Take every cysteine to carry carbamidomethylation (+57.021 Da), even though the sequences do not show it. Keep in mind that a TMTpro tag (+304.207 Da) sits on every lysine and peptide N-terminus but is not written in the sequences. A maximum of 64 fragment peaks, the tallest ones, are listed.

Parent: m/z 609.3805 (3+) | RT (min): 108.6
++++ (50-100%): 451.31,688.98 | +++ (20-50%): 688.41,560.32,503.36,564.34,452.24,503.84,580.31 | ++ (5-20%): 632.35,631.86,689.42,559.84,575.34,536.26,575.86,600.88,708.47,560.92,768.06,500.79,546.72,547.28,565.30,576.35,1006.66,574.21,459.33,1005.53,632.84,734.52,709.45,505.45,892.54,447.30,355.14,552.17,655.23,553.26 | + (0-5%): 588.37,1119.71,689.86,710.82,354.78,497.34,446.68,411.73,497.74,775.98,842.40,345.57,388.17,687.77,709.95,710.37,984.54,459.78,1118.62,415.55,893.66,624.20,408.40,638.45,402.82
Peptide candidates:
- FVLDLLLQEK [99%]
Modifications: only the fixed ones
Precursor mass error: -0.7 ppm
Explained intensity: 36%
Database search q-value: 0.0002
Source protein: alanine transaminase (KY5_6595c, A0A291QJJ0)
Order not shown by the fragments: F1-V2, L3-L5
Identified fragments:
451.31 y1
503.36 b6^2+
560.32 b7^2+
580.31 y2
638.45 y8^2+
688.41 b9^2+ or y9^2+
708.47 y3
709.45 y3 isotope
892.54 b5
893.66 b5 isotope
1005.53 b6
1118.62 b7

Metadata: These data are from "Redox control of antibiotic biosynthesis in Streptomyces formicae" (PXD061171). This sample is of Streptomyces formicae origin. Recorded for this sample: material: whole-cell biomass; medium: SFM agar; time: 5 days growth. The peptides result from digestion with trypsin. The measurements used Orbitrap Eclipse as the mass spectrometer and CID for fragmentation. Expect fragment mass errors of up to 0.5 m/z.